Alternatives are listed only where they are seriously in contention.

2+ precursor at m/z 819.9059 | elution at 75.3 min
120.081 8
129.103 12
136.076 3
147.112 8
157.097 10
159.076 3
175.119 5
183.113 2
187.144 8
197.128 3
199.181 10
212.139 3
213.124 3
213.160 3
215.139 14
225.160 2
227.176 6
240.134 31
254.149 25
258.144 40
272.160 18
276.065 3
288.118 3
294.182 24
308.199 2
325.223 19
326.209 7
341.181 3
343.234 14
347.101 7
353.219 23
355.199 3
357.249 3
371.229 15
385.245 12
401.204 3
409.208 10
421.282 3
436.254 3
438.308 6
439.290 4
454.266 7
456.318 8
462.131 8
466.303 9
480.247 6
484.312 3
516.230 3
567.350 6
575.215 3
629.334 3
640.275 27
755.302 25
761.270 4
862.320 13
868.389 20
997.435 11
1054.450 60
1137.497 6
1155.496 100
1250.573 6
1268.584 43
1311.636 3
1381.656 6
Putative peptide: VGTLLTGEIDC(+57.02)ADFK
Conf.: high
Mods: carbamidomethylation on C11 | Share of listed intensity explained: 86% | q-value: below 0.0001 | Protein: Serine decarboxylase (LOC101262912, A0A3Q7G675) | Neutral mass: 1637.797 Da | Order not shown by the fragments: V1-G2
Annotated peaks: 120.081 [Imm-F] | 129.103 [a2] | 147.112 [y1] | 157.097 [b2] | 159.076 [internal GT] | 187.144 [internal TL-CO] | 197.128 [internal TL-H2O] | 199.181 [internal LL-CO] | 215.139 [internal TL] | 227.176 [internal LL] | 240.134 [b3-H2O] | 254.149 [internal GTL-H2O] | 258.144 [b3] | 272.160 [internal GTL] | 276.065 [internal DC(+57.02)] | 288.118 [internal TGE] | 294.182 [y2] | 343.234 [a4] | 347.101 [internal DC(+57.02)A] | 353.219 [b4-H2O] | 371.229 [b4] | 385.245 [internal GTLL] | 401.204 [internal LTGE] | 409.208 [y3] | 456.318 [a5] | 462.131 [internal DC(+57.02)AD] | 466.303 [b5-H2O] | 480.247 [y4] | 484.312 [b5] | 567.350 [b6-H2O] | 640.275 [y5] | 755.302 [y6] | 868.389 [y7] | 997.435 [y8] | 1054.450 [y9] | 1137.497 [y10-H2O] | 1155.496 [y10] | 1250.573 [y11-H2O] | 1268.584 [y11] | 1381.656 [y12]

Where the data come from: The material is from Solanum lycopersicum. The sample: strain: Micro-Tom; material: stamens from 10 mm floral buds. Peptides were produced with trypsin as the protease. The mass spectrometer was Q Exactive.